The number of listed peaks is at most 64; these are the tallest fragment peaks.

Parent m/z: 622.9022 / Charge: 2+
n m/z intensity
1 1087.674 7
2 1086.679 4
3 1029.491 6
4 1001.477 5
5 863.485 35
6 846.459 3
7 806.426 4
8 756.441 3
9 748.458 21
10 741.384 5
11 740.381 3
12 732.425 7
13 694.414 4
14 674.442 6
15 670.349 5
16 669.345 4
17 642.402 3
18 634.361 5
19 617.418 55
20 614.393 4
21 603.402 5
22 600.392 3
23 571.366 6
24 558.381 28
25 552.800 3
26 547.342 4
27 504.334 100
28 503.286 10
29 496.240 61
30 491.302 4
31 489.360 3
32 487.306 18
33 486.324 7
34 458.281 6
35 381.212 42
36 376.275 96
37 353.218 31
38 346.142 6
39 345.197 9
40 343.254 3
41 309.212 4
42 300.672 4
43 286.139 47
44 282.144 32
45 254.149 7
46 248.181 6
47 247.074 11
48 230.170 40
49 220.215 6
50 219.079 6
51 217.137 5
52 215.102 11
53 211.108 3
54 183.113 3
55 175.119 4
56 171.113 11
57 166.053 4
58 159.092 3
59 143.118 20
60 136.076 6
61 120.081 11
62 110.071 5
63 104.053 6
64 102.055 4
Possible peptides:
1. [TMT6plex]-N[Deamidated]LLANLK[TMT6plex] (prob. 0.95)
PTMs: a TMT 6/10/11-plex tag on the N-terminus, deamidation on N1 and a TMT 6/10/11-plex tag on K7
Precursor error: -0.6 ppm
Share of listed intensity explained: 20%
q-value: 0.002
Source protein: Sec translocon accessory complex subunit YajC (yajC, A0A6P1ZHS1)
Location: 55-61
Order not fixed by the main ion series: none
Fragment assignments:
| m/z | ion |
|---|---|
| 376.275 | y1 |
| 230.170 | tag ion |
| 345.197 | b1 |
| 458.281 | b2 |
| 571.366 | b3 |
| 674.442 | y4 |
| 603.402 | y3 |
| 614.393 | precursor-NH3++ |
| 642.402 | b4 |
| 756.441 | b5 |
| 489.360 | y2 |

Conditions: The sample material stems from Oceanidesulfovibrio marinus. The sample: run type: fraction series; strain: CS1; material: cells. Cleaved with trypsin. MS instrument: Q Exactive Plus | fragmentation: HCD.